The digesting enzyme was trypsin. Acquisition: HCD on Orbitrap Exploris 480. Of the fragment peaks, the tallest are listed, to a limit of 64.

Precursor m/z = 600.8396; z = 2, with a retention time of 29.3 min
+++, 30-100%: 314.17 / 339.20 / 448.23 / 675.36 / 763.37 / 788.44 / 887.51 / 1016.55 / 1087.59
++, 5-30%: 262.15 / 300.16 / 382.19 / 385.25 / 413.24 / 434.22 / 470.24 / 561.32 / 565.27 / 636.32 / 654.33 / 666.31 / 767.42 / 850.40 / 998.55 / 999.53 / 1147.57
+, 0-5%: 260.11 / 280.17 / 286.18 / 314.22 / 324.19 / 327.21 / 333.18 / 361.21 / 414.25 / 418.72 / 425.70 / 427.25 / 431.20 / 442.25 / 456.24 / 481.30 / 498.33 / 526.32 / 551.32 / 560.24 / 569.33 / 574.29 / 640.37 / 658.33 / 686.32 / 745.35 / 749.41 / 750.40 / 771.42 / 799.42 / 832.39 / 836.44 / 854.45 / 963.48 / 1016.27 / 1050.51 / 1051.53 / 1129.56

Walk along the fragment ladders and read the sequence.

The neutral mass of the precursor (m/z 600.8396, 2+) is 1199.665 Da.

y-ion series, C-terminus onward, starting at 19.018 (water plus a proton):
y2 262.15: +243.13 = a gap consistent with D + K, or R + S
y3 448.23: +186.08 = W
y4 561.32: +113.09 = L/I
y5 675.36: +114.04 = N
y6 788.44: +113.08 = L/I
y7 887.51: +99.07 = V
y8 1016.55: +129.04 = E
y9 1087.59: +71.04 = A
Subtracting the last y ion from MH+: 113.08 = L/I

Take a proton (1.007) as the start and read the b series from the N-terminus:
b? 314.17: +313.16 = an open gap
b? 413.24: +99.07 = V
b? 526.32: +113.08 = L/I
b? 640.37: +114.05 = N

So far the sequence reads LAEVLNLW[243.13], with masses in place of the unread parts. Mass does not tell L from I, so L stands for either.

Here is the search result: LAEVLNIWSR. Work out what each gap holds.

Gap 243.13 -> SR (243.133)
Peptide mass: 1199.666 Da (calculated).

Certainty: firm
Peak labels: {"y2 +SR": 262.15, "y3 +W": 448.23, "y4 +I": 561.32, "y5 +N": 675.36, "y6 +L": 788.44, "y7 +V": 887.51, "y8 +E": 1016.55, "y9 +A": 1087.59, "b3 +LAE": 314.17, "b4 +V": 413.24, "b5 +L": 526.32, "b6 +N": 640.37, "y3-NH3": 431.20, "y5-NH3": 658.33, "y6-NH3": 771.42, "y8-H2O": 998.55, "y8-NH3": 999.53, "a3": 286.18, "a5": 498.33, "AEV internal": 300.16, "VLN internal": 327.21, "EVLN internal": 456.24}
Probably mixed in: AIPIQMPSLSPTMTEGK/3 at m/z 600.97, with y3 333.18, y4 434.22, y5 565.27, y6 666.31, y7 763.37, y8 850.40, y9 963.48, y10 1050.51, y11 1147.57